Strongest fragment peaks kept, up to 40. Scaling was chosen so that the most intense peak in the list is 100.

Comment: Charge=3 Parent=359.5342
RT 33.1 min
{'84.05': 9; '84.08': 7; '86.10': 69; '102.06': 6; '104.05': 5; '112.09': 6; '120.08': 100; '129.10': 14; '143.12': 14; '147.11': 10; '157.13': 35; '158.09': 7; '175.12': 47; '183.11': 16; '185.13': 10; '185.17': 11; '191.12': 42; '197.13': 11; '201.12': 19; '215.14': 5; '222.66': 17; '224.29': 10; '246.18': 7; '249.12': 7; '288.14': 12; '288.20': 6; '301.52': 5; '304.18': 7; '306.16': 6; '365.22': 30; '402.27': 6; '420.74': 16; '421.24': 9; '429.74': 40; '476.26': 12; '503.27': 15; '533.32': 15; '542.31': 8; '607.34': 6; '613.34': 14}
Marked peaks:
ion	m/z
imm(F)	120.08
imm(L/I)	86.10
y1	175.12
a2	191.12
y7++	429.74
y6++	365.22
y3++	222.66
y7-H2O++	420.74
y8++	503.27
y5-NH3	613.34
imm(E-H2O)	84.05
y4-NH3	542.31
y1-NH3	158.09
imm(R-NH3)	112.09
imm(E)	102.06
y2	288.20
Rank 1: AFEVADRLR (99%)
Chemical formula: C47H77N15O14 | Monoisotopic mass: 1075.5774 Da | Mass error: +3.1 ppm | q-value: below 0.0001 | Protein's organism: Streptomyces peucetius | Precursor neutral mass: 1075.581 Da

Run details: The origin of the sample is Streptomyces peucetius subsp. caesius. Enzyme: trypsin. Precursors were fragmented using HCD; instrument: Q Exactive HF.